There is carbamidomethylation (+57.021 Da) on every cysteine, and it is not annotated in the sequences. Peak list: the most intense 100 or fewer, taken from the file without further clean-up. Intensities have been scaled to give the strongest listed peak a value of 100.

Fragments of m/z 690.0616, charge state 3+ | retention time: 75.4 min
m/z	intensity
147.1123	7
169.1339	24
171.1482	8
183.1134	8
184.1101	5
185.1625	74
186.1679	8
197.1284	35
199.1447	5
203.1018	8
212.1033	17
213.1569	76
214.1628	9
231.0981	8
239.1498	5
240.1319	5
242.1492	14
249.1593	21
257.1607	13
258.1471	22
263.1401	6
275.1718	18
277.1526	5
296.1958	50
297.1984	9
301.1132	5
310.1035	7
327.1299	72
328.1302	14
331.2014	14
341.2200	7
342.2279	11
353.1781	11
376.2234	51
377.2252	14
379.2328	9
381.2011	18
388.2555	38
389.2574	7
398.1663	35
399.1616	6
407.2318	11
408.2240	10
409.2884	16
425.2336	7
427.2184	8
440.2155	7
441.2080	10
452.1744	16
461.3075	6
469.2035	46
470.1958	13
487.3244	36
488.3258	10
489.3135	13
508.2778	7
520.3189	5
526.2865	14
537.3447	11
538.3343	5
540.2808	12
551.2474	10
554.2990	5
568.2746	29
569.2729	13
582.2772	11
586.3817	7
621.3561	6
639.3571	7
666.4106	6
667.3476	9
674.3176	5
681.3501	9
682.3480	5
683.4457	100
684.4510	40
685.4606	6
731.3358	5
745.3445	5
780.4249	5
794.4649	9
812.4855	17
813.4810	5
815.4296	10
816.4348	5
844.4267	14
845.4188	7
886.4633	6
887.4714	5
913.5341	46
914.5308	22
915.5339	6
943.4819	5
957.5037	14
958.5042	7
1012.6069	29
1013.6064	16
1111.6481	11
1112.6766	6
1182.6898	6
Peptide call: IVYIPNDAAVVTEPVVLQK (very strong, 99%)
Mods: none | Mass error: +0.7 ppm | Share of listed intensity explained: 76% | From protein: DNA-directed RNA polymerase subunit beta (rpoB, Q04IK6) | Protein's organism: Streptococcus pneumoniae | Precursor neutral mass: 2067.163 Da | Residues the ladder does not order: I1-V2, P5-D7, P14-V15
Annotation: 147.1123 [y1]; 275.1718 [y2]; 388.2555 [y3]; 487.3244 [y4]; 683.4457 [y6]; 342.2279 [y6++]; 812.4855 [y7]; 913.5341 [y8]; 1012.6069 [y9]; 213.1569 [b2]; 376.2234 [b3]; 489.3135 [b4]; 815.4296 [b7]; 886.4633 [b8]; 957.5037 [b9]; 257.1607 [y2-H2O]; 258.1471 [y2-NH3]; 666.4106 [y6-NH3]; 794.4649 [y7-H2O]; 185.1625 [a2]; 169.1339 [internal-PV-CO]; 171.1482 [internal-VV-CO]; 184.1101 [internal-PN-CO]; 197.1284 [internal-PV]; 199.1447 [internal-VV]; 203.1018 [internal-TE-CO]; 212.1033 [internal-PN]; 231.0981 [internal-TE]; 242.1492 [internal-LQ]; 249.1593 [internal-YI-CO]; 263.1401 [internal-VY]; 277.1526 [internal-YI]; 296.1958 [internal-PVV]; 301.1132 [internal-NDA]; 327.1299 [internal-PND]; 341.2200 [internal-VLQ]; 398.1663 [internal-PNDA]; 427.2184 [internal-VTEP]; 440.2155 [internal-IPND]; 469.2035 [internal-PNDAA]; 568.2746 [internal-PNDAAV]; 186.1679 [a2 iso1]; 214.1628 [b2 iso1]; 297.1984 [internal-PVV iso1]; 328.1302 [internal-PND iso1]; 377.2252 [b3 iso1]; 389.2574 [y3 iso1]; 488.3258 [y4 iso1]; 569.2729 [internal-PNDAAV iso1]; 684.4510 [y6 iso1]; 685.4606 [y6 iso2]; 816.4348 [b7 iso1]; 887.4714 [b8 iso1]; 914.5308 [y8 iso1]; 915.5339 [y8 iso2]; 958.5042 [b9 iso1]; 1013.6064 [y9 iso1]

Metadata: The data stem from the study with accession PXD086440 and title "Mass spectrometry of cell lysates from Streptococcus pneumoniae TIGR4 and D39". The study covers Streptococcus pneumoniae TIGR4 and Streptococcus pneumoniae D39. Experimental condition: strain: TIGR4; genotype: wild type; material: cell lysate; extract: size-exclusion fractions 4-5, >10 kDa, SDS-PAGE band. Protein cleavage by trypsin. Instrument used: Q Exactive HF.